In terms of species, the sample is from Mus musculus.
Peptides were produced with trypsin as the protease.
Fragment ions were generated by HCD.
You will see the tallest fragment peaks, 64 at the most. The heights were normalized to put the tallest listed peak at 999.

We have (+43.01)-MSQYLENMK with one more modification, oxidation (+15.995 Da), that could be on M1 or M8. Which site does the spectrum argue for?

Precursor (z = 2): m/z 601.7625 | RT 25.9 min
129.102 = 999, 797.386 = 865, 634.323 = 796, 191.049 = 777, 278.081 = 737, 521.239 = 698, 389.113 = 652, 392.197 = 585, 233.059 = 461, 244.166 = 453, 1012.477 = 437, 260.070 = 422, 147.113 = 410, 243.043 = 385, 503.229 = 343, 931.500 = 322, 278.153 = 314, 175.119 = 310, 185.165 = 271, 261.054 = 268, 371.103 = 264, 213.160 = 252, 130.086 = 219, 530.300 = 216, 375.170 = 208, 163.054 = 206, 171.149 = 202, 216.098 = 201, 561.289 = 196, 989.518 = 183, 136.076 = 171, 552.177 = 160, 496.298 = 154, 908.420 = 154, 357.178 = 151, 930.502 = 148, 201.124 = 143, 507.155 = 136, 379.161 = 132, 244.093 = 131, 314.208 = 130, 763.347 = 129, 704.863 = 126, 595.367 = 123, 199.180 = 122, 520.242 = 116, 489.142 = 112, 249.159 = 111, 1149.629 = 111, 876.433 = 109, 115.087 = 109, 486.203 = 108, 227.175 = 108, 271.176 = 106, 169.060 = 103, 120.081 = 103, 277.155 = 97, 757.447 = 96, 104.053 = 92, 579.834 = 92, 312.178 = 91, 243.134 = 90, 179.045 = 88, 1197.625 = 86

Modification at M1 explains b1 at 191.049, y5 at 634.323 and y6 at 797.386; modification at M8 does not. It is on M1, making the peptide (+43.01)-M(+15.99)SQYLENMK.

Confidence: 90%
Assigned peaks:
104.05: immonium M
129.10: y1-H2O
130.09: y1-NH3
136.08: immonium Y
147.11: y1
163.05: a1
191.05: b1
216.10: int(SQ)
243.13: int(LE)
244.09: int(EN)
249.16: int(YL-CO)
260.07: b2-H2O
277.16: int(YL)
278.08: b2
278.15: y2
357.18: int(LEN)
375.17: y3-NH3
379.16: int(SQY)
389.11: b3-NH3
392.20: y3
503.23: y4-H2O
520.24: int(YLEN)
521.24: y4
552.18: b4-NH3
634.32: y5
797.39: y6
908.42: y7-NH3
1012.48: y8